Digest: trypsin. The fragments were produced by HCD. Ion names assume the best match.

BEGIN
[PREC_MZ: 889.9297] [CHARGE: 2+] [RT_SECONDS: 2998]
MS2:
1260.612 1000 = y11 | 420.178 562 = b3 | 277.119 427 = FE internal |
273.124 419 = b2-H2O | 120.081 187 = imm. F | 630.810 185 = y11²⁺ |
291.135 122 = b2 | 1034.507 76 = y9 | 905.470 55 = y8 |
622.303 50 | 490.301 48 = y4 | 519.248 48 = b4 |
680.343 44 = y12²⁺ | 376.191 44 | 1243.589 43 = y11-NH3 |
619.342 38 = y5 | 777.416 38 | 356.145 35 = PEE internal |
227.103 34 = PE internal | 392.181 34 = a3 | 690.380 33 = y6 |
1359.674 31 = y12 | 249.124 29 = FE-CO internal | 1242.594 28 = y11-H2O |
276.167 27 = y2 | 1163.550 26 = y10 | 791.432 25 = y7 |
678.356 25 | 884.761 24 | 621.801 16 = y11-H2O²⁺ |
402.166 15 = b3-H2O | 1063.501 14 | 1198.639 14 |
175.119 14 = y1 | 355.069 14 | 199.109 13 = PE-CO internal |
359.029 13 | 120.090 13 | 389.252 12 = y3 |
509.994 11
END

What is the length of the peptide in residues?
Its length is 15 residues.

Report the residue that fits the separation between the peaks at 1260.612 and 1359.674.
Gap: 99.062 | Match: valine (V) | Residue mass: 99.068

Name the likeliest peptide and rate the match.
[+42.0106]-TFEVPEENTAETITR
Confidence in the match: 0.99
Also possible: none

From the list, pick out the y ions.
y1, y2, y3, y4, y5, y6, y7, y8, y9, y10, y11 and y12.